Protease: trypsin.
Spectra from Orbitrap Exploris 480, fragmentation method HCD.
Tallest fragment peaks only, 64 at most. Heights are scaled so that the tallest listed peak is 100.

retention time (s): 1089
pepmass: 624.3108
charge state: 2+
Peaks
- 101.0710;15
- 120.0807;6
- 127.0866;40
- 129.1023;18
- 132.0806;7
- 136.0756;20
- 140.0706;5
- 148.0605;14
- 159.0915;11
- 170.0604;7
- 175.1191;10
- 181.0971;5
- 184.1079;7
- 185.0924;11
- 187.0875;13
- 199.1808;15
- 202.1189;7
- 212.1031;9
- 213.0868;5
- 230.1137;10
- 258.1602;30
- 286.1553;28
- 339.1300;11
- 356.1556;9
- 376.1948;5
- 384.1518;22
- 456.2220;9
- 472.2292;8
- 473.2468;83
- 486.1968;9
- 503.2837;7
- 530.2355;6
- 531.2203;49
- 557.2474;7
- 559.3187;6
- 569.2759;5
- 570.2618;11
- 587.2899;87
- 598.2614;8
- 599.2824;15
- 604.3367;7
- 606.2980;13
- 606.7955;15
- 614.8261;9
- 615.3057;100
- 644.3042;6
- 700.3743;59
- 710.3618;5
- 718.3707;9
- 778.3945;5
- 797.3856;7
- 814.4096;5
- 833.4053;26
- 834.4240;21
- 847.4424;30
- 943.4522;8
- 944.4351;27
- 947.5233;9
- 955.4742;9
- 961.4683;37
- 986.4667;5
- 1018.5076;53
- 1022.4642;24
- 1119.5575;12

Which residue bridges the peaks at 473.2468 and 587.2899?
The two peaks differ by 114.0431; this matches asparagine (N), residue mass 114.0429.

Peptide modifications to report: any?
Negative.

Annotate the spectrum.
101.0710 (a1); 120.0807 (immonium F); 175.1191 (y1); 185.0924 (int. PS); 202.1189 (a2); 212.1031 (b2-H2O); 213.0868 (b2-NH3); 230.1137 (b2); 376.1948 (y3); 384.1518 (b4-NH3); 456.2220 (y4-NH3); 473.2468 (y4); 530.2355 (b5-H2O); 531.2203 (b5-NH3); 569.2759 (y5-H2O); 570.2618 (y5-NH3); 587.2899 (y5); 615.3057 (precursor-H2O++); 644.3042 (b6-NH3); 700.3743 (y6); 847.4424 (y7); 1018.5076 (y9); 1119.5575 (y10)

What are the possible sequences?
QTGNFINPSNR (high, 99%)
Probable co-eluting peptide: VWQDNTKGGIE, 2+, precursor 623.81. Ions: 148.0605 (y1); 286.1553 (b2); 503.2837 (y5); 718.3707 (y7); 833.4053 (y8); 986.4667 (b9)